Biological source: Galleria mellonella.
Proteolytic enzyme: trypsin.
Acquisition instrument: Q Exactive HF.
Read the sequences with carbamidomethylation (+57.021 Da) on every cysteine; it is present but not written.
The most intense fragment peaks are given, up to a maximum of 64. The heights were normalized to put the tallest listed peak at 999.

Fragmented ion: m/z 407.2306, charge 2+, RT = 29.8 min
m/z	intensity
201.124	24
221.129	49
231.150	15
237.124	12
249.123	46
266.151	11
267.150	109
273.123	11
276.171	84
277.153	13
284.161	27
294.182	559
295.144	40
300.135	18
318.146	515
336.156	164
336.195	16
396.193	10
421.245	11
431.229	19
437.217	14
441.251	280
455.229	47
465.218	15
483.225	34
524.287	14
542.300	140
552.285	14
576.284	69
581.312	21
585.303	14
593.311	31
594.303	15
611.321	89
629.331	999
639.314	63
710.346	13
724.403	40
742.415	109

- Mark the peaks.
  294.182	y2
441.251	y3
542.300	y4
629.331	y5
742.415	y6
276.171	y2-H2O
277.153	y2-NH3
524.287	y4-H2O
611.321	y5-H2O
724.403	y6-H2O
201.124	LS internal
221.129	TF-CO internal
249.123	TF internal
267.150	FF-CO internal
295.144	FF internal
318.146	STF-H2O internal
336.156	STF internal
396.193	TFF internal
483.225	STFF internal

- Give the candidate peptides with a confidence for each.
  1. ALSTFFK (99%)

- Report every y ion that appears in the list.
  y2, y3, y4, y5 and y6.